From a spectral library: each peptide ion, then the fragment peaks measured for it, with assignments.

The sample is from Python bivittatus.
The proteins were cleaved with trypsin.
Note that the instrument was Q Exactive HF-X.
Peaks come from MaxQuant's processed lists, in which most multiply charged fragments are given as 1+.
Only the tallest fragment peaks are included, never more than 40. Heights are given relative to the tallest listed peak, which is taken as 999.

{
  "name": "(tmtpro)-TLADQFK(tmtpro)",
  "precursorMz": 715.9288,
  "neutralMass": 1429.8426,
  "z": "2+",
  "peaks": {"110.072": 118,"136.076": 143,"175.119": 64,"179.170": 53,"230.170": 421,"232.177": 91,"233.180": 179,"305.214": [328, "cleaved tag"],"319.172": 73,"323.225": 199,"362.236": 69,"378.267": [74, "a1"],"388.288": 104,"406.262": [377, "b1"],"451.320": [536, "y1"],"519.346": [204, "b2"],"522.357": 52,"562.316": 70,"590.383": [198, "b3"],"598.389": [235, "y2"],"675.400": 75,"705.411": [581, "b4"],"709.421": [132, "y3-NH3"],"722.437": 51,"726.448": [283, "y3"],"805.474": [51, "a5"],"833.469": [262, "b5"],"841.475": [163, "y4"],"912.511": [155, "y5"],"952.545": [60, "a6"],"980.538": [156, "b6"],"1025.597": [112, "y6"],"1126.642": 83,"1198.675": 54,"1201.686": 64,"1252.697": 103,"1257.712": 119,"1270.713": 608,"1275.731": 999,"1430.850": [864, "precursor"]}
}
Confidence in the match: 0.99

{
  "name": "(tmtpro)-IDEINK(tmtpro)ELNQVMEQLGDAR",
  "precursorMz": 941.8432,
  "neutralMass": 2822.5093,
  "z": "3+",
  "peaks": {"110.072": 87,"120.081": 105,"136.076": 104,"175.119": [99, "y1"],"230.170": 165,"233.181": 47,"246.156": [300, "y2"],"305.214": [121, "cleaved tag"],"323.225": 118,"388.288": 49,"418.299": [100, "b1"],"451.320": 304,"533.326": [95, "b2"],"538.352": 45,"548.373": 52,"639.399": 80,"657.917": 36,"662.369": [49, "b3"],"775.454": [36, "b4"],"782.467": [48, "b8++"],"867.511": 43,"903.514": [77, "b10++"],"919.429": [82, "y8"],"1018.497": [40, "y9"],"1146.101": [43, "y17++"],"1260.598": [53, "y11"],"1373.682": [64, "y12"],"1427.912": 80,"1450.838": [79, "b7"],"1502.726": [39, "y13"],"1642.007": 71,"1882.069": 93,"2393.377": 72,"2593.349": 50,"2645.348": 46,"2649.369": 118,"2662.373": 228,"2667.392": 612,"2805.492": 128,"2822.510": 999}
}
Confidence in the match: 0.99

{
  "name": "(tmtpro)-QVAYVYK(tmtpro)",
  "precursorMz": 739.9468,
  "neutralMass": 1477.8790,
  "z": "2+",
  "peaks": {"110.072": 77,"136.076": [59, "immonium Y"],"175.119": 73,"230.170": 307,"232.177": 66,"233.180": 142,"305.214": [240, "cleaved tag"],"323.225": 94,"348.256": 45,"376.253": 76,"388.288": 75,"405.278": [79, "a1"],"418.298": 47,"433.273": [501, "b1"],"451.320": [386, "y1"],"504.346": [73, "a2"],"532.342": [293, "b2"],"603.378": [380, "b3"],"614.383": [388, "y2"],"645.425": 79,"653.366": 107,"712.403": 52,"713.451": [216, "y3"],"766.442": [437, "b4"],"837.516": [54, "a5"],"865.510": [379, "b5"],"876.515": [209, "y4"],"892.505": 103,"947.553": [210, "y5"],"1028.573": [102, "b6"],"1046.623": [128, "y6"],"1246.714": 40,"1249.726": 47,"1318.754": 431,"1319.634": 44,"1322.635": 52,"1323.771": 821,"1478.887": [999, "precursor"],"2057.141": 113,"2061.154": 105}
}
Confidence in the match: 0.99

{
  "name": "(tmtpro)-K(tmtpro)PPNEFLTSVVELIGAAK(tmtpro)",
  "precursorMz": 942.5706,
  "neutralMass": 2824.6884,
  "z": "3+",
  "peaks": {"110.072": 107,"120.081": [93, "immonium F"],"136.076": 122,"230.170": 160,"233.180": 69,"305.214": [191, "cleaved tag"],"388.288": 56,"418.298": 79,"451.320": [672, "y1"],"522.357": [366, "y2"],"548.373": 93,"580.363": 58,"593.396": [180, "y3"],"650.415": [836, "y4"],"737.518": [574, "b1"],"741.394": 71,"759.952": [67, "b8-NH3++"],"763.500": [372, "y5"],"876.586": [48, "y6"],"877.590": 56,"1005.625": [163, "y7"],"1018.571": 85,"1104.696": [180, "y8"],"1174.707": [114, "b5"],"1213.609": 94,"1321.775": [320, "b6"],"1406.867": [82, "a7"],"1434.861": [588, "b7"],"1535.905": [368, "b8"],"1586.921": 170,"1604.928": [713, "b9-H2O"],"1622.938": [439, "b9"],"1694.013": [103, "a10"],"1703.996": [743, "b10-H2O"],"1722.008": [376, "b10"],"1821.080": [434, "b11"],"1950.118": [999, "b12"],"2044.531": 46,"2063.195": [153, "b13"],"2826.621": 83}
}
Confidence in the match: 0.99

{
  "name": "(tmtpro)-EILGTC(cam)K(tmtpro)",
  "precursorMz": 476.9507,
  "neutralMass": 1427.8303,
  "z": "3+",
  "peaks": {"110.072": 25,"113.071": 51,"116.017": 33,"119.082": 60,"141.066": [29, "internal-GT-H2O"],"158.092": 43,"159.076": [47, "internal-GT"],"194.647": 80,"226.164": [20, "y1++"],"230.170": 69,"233.180": 34,"273.101": 60,"301.096": 21,"305.214": [158, "cleaved tag"],"388.288": 75,"406.262": [85, "a1"],"434.257": [939, "b1"],"441.267": 19,"451.320": [631, "y1"],"519.346": [182, "a2"],"529.330": [40, "b2-H2O"],"547.341": [999, "b2"],"549.302": 18,"593.340": [44, "y2-H2O"],"594.323": [84, "y2-NH3"],"611.350": [566, "y2"],"632.430": [49, "a3"],"634.318": 20,"637.366": 37,"651.344": 20,"660.425": [280, "b3"],"694.386": [20, "y3-H2O"],"712.398": [58, "y3"],"717.446": [245, "b4"],"751.408": [348, "y4-H2O"],"769.419": [87, "y4"],"800.483": [44, "b5-H2O"],"817.509": 19,"818.492": [20, "b5"],"864.492": [26, "y5-H2O"]}
}
Confidence in the match: 0.99